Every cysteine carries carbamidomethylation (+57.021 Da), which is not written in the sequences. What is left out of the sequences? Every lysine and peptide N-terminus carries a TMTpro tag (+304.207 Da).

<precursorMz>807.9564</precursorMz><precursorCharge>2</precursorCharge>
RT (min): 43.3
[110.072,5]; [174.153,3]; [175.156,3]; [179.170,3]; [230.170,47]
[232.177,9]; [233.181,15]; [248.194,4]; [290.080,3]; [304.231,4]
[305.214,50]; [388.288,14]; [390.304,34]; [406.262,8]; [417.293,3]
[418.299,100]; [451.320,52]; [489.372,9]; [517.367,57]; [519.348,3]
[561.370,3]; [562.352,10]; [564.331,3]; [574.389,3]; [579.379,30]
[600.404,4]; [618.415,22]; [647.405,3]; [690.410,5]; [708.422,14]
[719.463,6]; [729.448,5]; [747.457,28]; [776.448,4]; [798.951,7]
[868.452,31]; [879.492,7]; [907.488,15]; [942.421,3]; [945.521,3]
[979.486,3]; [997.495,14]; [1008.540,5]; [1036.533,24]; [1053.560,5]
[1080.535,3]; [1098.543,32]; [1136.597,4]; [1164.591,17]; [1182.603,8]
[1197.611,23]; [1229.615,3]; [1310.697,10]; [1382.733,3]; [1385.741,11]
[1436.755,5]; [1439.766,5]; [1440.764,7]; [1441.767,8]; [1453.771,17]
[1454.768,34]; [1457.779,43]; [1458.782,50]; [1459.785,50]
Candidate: LVTECEQK
ID confidence: 0.99
Alternative assignments: none
Modified residues: only the fixed ones | Chemical formula: C57[13C]14H121N13[15N]4O22S | Theoretical neutral mass: 1613.8944 Da | Cleavages seen: 7 of 7 | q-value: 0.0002 | Taxon: Homo sapiens | Observed mass: 1613.898 Da
Identified fragments:
| m/z | ion |
|---|---|
| 290.08 | int EC |
| 305.21 | intact tag |
| 390.30 | a1 |
| 418.30 | b1 |
| 451.32 | y1 |
| 489.37 | a2 |
| 517.37 | b2 |
| 561.37 | y2-H2O |
| 562.35 | y2-NH3 |
| 579.38 | y2 |
| 600.40 | b3-H2O |
| 618.42 | b3 |
| 690.41 | y3-H2O |
| 708.42 | y3 |
| 719.46 | a4 |
| 729.45 | b4-H2O |
| 747.46 | b4 |
| 798.95 | parent-H2O++ |
| 868.45 | y4 |
| 879.49 | a5 |
| 907.49 | b5 |
| 979.49 | y5-H2O |
| 997.50 | y5 |
| 1008.54 | a6 |
| 1036.53 | b6 |
| 1080.54 | y6-H2O |
| 1098.54 | y6 |
| 1136.60 | a7 |
| 1164.59 | b7 |
| 1197.61 | y7 |

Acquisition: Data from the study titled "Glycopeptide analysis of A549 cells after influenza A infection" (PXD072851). Sample details: organism: Homo sapiens; influenza A virus; strain: A549; material: cells; fraction: F14. Digest: trypsin. For these spectra the fragmentation method was HCD.